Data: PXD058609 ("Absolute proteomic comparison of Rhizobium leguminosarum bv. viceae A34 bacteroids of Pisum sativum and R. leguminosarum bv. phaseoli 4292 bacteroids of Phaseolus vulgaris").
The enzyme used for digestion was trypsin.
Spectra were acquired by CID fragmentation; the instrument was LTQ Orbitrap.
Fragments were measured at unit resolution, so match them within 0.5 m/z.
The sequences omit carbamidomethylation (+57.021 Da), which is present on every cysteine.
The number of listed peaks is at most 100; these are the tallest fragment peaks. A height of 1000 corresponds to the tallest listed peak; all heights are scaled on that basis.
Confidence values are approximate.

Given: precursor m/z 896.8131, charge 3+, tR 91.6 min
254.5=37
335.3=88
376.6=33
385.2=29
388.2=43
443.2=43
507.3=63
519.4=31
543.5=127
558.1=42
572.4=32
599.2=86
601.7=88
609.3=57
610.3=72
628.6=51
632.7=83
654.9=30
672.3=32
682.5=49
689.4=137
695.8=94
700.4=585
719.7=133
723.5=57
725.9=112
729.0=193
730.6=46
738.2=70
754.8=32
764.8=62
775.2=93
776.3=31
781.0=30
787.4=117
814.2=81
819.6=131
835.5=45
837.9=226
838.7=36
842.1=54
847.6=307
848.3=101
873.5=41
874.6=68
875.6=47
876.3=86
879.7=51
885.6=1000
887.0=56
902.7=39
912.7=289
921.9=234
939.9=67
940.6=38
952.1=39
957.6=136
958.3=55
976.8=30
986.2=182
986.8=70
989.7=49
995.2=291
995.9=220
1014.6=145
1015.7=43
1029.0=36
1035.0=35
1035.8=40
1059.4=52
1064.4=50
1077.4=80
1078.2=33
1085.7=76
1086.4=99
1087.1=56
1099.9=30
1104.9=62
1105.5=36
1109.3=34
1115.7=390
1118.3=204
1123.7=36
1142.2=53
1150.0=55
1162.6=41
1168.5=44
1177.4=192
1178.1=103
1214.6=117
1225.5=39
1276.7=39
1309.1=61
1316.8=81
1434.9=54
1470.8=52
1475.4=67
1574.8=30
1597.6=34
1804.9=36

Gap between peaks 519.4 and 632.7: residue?
The residue matching the gap of 113.3 is leucine or isoleucine (L/I), residue mass 113.1.

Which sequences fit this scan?
GAPVEFVFPSEGVSAVTEPVGILASTK
Assignment confidence: 0.99
Competing matches: none

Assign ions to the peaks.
{"y3": 335.3, "y4-H2O": 388.2, "y5": 519.4, "y6": 632.7, "b7-H2O": 682.5, "y7": 689.4, "b7": 700.4, "b15-H2O(2+)": 729.0, "b16(2+)": 787.4, "b17(2+)": 837.9, "b8": 847.6, "y9": 885.6, "b18(2+)": 902.7, "y19-H2O(2+)": 912.7, "y19(2+)": 921.9, "y20-H2O(2+)": 986.2, "y20(2+)": 995.2, "y10": 1014.6, "y10+i": 1015.7, "b21(2+)": 1029.0, "b22(2+)": 1085.7, "y11": 1115.7, "y22(2+)": 1118.3, "b23(2+)": 1142.2, "b24(2+)": 1177.4, "y12": 1214.6}

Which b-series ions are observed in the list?
b7, b8, b16, b17, b18, b21, b22, b23 and b24.